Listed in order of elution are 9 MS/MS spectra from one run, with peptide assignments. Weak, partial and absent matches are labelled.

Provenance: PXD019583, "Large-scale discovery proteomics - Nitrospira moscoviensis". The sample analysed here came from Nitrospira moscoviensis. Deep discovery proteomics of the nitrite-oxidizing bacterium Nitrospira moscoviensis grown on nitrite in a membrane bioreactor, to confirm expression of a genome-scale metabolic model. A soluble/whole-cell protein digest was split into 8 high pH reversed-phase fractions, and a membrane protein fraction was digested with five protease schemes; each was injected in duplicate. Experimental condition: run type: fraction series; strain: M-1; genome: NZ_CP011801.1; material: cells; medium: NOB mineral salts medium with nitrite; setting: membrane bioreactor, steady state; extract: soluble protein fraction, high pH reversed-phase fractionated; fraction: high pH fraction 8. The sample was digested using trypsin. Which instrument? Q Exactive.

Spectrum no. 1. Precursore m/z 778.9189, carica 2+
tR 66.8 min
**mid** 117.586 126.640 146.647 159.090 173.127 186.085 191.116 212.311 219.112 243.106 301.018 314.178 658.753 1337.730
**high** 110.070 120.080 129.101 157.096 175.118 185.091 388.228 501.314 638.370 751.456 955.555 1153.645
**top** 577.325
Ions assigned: 110.070 = H immonium; 120.080 = F immonium; 129.101 = internal GV-CO; 157.096 = internal GV; 175.118 = y1; 185.091 = internal PS; 191.116 = a2; 219.112 = b2; 314.178 = y3-NH3; 388.228 = y4; 501.314 = y5; 577.325 = y11++; 638.370 = y6; 751.456 = y7; 955.555 = y9; 1153.645 = y11; 1337.730 = y13
Candidate: FAPSPTGFLHIGGVR at M+1
Confidence in the match: almost certain, 99%

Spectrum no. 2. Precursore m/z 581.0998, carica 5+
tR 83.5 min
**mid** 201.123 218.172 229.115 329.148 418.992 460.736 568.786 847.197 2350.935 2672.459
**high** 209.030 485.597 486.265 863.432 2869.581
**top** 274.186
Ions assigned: 201.123 = internal SL; 274.186 = y2; 460.736 = b8++; 486.265 = y4; 568.786 = b10-H2O++; 863.432 = y7
Candidate: AHHILYQGFSLLTANRDVFTEPDVR at M+2
Confidence in the match: about even, 50%
Next best: AHHILYQGFSLLTAN[Deamidated]RDVFTEPDVR at M+1 (less likely, 10%); something else (about even, 40%)
The 1 Da shift has two readings: isotope or deamidation.

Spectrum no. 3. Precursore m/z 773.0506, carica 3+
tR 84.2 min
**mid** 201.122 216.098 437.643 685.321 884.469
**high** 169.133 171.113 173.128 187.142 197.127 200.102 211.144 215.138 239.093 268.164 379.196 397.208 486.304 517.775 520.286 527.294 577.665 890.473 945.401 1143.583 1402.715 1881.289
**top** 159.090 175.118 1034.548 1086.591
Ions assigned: 159.090 = W immonium; 175.118 = y1; 520.286 = y4; 527.294 = b4; 890.473 = y7; 1086.591 = y9
Candidate: QRLEVC[Carbamidomethyl]WEEPVEQLPTFR at M+1
Confidence in the match: highly likely, 90%

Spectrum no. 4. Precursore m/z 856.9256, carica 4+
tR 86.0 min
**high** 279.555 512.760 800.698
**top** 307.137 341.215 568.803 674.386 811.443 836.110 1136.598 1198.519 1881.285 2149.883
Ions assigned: 568.803 = y10++; 674.386 = y6; 811.443 = y7; 1136.598 = y10
Candidate: FSPIHEAHLPEVDGLYFGGGYPEVHAEVLSR at M+2
Confidence in the match: about even, 60%
Next best: something else (about even, 40%)

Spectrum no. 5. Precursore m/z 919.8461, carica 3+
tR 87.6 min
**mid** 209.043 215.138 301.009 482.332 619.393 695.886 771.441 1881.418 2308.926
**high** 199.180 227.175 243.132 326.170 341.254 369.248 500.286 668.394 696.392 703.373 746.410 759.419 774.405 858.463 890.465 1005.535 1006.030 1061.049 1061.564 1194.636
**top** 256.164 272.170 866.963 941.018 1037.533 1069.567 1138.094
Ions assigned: 256.164 = b3; 341.254 = a4; 369.248 = b4; 482.332 = b5; 500.286 = y5-NH3; 619.393 = b6; 703.373 = y7; 774.405 = y8; 941.018 = y18++; 1005.535 = y19++; 1006.030 = y19++ M+1; 1061.049 = y20-NH3++; 1069.567 = y20++; 1138.094 = y21++; 1194.636 = y22++
Candidate: ALALLHQEPARPWTIATLAGEVGVSR at M+1
Confidence in the match: highly likely, 90%

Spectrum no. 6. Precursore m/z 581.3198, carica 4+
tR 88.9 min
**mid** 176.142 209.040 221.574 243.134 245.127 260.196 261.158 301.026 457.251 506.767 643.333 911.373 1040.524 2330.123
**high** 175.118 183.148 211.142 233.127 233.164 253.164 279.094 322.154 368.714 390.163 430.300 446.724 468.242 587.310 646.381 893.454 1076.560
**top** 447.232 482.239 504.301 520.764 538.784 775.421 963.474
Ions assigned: 260.196 = y2; 430.300 = y4; 446.724 = b8++; 482.239 = b9++; 538.784 = b10++; 587.310 = b11++; 646.381 = y6; 775.421 = y7; 963.474 = b9; 1076.560 = b10
Candidate: FSHAHLQAALPLFLETDGLLK at M+1
Confidence in the match: highly likely, 90%

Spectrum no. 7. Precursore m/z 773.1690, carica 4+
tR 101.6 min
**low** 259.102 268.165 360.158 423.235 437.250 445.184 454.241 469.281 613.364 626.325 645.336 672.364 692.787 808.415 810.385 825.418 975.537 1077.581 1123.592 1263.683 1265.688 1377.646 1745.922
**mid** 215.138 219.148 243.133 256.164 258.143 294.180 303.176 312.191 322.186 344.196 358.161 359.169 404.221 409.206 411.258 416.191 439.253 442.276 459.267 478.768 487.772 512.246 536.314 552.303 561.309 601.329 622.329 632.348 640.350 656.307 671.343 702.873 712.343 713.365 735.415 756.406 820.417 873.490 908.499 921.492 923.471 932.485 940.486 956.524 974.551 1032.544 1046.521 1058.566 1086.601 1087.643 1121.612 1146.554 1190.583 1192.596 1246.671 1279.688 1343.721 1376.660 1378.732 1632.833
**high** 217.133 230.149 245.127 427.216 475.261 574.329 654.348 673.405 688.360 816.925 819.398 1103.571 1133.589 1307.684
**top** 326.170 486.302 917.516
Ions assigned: 294.180 = internal PIT-H2O; 303.176 = y3; 312.191 = internal PIT; 322.186 = b3; 326.170 = internal PID; 344.196 = internal PFV; 404.221 = y4; 423.235 = b4; 427.216 = internal PITD; 437.250 = b8++; 439.253 = internal PIDI; 459.267 = y9++; 475.261 = y5; 478.768 = b9-H2O++; 487.772 = b9++; 512.246 = internal WPID; 536.314 = b5; 552.303 = b10-H2O++; 561.309 = b10++; 574.329 = y6; 645.336 = b11-H2O++; 654.348 = b11++; 672.364 = y13++; 673.405 = y7; 702.873 = b12++; 756.406 = b7-H2O; 816.925 = b14++; 873.490 = b8; 917.516 = y9; 956.524 = b9-H2O; 974.551 = b9; 975.537 = y18-H2O++; 1032.544 = y10; 1077.581 = b19-H2O++; 1121.612 = b10; 1133.589 = y11; 1246.671 = y12; 1279.688 = a11; 1307.684 = b11; 1343.721 = y13; 1632.833 = b14; 1745.922 = b15
Candidate: LAHTITHVTFWPIDIPITDPFVVATGAR at M+1
Confidence in the match: almost certain, 99%

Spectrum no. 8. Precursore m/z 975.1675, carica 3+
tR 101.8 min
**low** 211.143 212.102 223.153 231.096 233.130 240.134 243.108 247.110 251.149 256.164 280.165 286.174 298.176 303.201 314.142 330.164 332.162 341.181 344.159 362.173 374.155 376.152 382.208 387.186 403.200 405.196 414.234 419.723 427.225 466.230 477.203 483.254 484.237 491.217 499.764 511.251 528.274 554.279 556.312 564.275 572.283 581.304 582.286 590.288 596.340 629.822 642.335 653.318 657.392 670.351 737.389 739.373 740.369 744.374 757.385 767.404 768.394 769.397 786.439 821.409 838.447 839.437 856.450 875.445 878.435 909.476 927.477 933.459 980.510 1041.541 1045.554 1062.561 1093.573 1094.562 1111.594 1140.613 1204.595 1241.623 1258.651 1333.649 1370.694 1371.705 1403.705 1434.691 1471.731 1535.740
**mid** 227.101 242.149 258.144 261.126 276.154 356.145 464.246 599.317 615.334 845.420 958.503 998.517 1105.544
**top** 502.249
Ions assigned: 528.274 = y11-H2O++; 927.477 = y10-H2O; 1045.554 = y20++; 1140.613 = b20++
Candidate: DQHRVVVFDRAAELITQAETQGGVGAR
Confidence in the match: less likely, 25%
Next best: WFTTHLEGLREKVQAAQEALYLYR at M+1 (less likely, 5%); something else (more likely than not, 70%)
More than one peptide fits the precursor and some of the fragments.

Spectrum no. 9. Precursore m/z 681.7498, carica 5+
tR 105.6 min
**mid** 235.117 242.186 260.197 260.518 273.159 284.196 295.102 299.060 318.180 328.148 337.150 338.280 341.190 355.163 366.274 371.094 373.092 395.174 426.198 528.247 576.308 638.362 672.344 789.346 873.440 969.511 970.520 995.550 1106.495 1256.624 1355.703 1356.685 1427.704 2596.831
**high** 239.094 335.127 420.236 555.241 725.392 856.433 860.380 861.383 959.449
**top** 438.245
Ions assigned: 284.196 = internal AVL; 318.180 = b3; 341.190 = y3; 355.163 = internal PGAE; 420.236 = y4-H2O; 426.198 = internal PGAEA; 438.245 = y4; 555.241 = internal PGAEAE; 638.362 = y6; 672.344 = b7; 725.392 = y7; 856.433 = y8; 969.511 = y9; 970.520 = y9 M+1; 1106.495 = b11; 1256.624 = y12; 1355.703 = y13
Candidate: AFVPGAEAEYAAVLITGSGTAAVESALMSSIPHGK at M+2
Confidence in the match: highly likely, 90%